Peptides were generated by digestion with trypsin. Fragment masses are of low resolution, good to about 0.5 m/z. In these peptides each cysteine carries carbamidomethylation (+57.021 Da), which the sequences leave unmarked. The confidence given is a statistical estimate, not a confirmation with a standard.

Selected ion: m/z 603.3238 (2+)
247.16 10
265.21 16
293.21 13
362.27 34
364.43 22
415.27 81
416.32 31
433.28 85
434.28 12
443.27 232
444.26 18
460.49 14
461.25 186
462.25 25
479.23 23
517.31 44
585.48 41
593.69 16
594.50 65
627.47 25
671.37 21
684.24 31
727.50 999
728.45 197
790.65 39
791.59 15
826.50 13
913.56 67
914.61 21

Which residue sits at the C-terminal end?
K, lysine.

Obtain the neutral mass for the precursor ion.
A neutral mass of 1204.633 Da follows from (m/z − 1.00728) × 2.

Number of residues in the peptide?
The peptide has 11 residues.

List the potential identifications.
EYSVPIGLEAK (prob. 0.99)

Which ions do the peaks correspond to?
y5 517.31
y7 727.50
y7++ 364.43
y9 913.56
b4 479.23
y4-NH3 443.27
b3-H2O 362.27
b4-H2O 461.25
b6-H2O 671.37
parent-H2O++ 594.50
y4-NH3 isotope 444.26
y7 isotope 728.45
y9 isotope 914.61

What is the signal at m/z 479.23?
m/z 479.23 is due to b4, that is, the first 4 residues (EYSV), charge 1+.

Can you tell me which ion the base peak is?
Peak at m/z 727.50, assigned y7: the last 7 residues (PIGLEAK), charge 1+.

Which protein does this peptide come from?
Methenyltetrahydrofolate synthase domain-containing protein (CGI_10014726, K1QRL6), residues 133 to 143 (other genes whose proteins hold it: 3).